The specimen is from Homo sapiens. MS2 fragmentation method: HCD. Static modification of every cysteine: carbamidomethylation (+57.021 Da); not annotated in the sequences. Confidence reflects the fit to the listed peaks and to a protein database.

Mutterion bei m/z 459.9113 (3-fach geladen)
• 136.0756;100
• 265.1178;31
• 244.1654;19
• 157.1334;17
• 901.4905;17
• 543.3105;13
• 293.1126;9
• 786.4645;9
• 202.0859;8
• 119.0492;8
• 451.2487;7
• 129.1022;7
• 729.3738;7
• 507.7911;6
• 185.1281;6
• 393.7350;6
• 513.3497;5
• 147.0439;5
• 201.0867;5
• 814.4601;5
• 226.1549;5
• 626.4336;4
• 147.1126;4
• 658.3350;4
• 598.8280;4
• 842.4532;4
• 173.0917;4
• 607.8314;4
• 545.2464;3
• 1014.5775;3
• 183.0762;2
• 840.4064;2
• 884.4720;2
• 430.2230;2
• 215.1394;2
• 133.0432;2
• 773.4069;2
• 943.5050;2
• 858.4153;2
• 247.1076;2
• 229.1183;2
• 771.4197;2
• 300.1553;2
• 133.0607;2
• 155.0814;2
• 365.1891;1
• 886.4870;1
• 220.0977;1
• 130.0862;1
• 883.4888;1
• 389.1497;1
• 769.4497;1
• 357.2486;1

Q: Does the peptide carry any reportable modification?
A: No, none to report.

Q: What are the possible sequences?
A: YEALDCLRIPK (prob. 0.99)

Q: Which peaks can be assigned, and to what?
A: Y immonium (136.0756), a2 (265.1178), y2 (244.1654), internal-AL-CO (157.1334), y7 (901.4905), y9^2 (543.3105), b2 (293.1126), y6 (786.4645), y7^2 (451.2487), y1-H2O (129.1022), y8^2 (507.7911), internal-AL (185.1281), y6^2 (393.7350), y4 (513.3497), internal-EA (201.0867), y2-H2O (226.1549), y5 (626.4336), y1 (147.1126), y10-H2O^2 (598.8280), internal-EA-CO (173.0917), y10^2 (607.8314), internal-DCLR (545.2464), y8 (1014.5775), internal-EA-H2O (183.0762), y7-NH3 (884.4720), internal-CLR (430.2230), C(cam) immonium (133.0432), internal-LD (229.1183), internal-ALD (300.1553), y1-NH3 (130.0862), y7-H2O (883.4888), internal-LDC (389.1497), y3 (357.2486)

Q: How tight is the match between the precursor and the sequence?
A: Error -0.1 ppm vs. calculated m/z 459.9114.

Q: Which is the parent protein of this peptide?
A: Alpha-1-acid glycoprotein 1 (ORM1, P02763), residues 160 to 170.

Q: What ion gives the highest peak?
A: The peak at m/z 136.0756 is assigned to Y immonium, which represents the immonium ion of tyrosine.

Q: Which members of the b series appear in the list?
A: b2.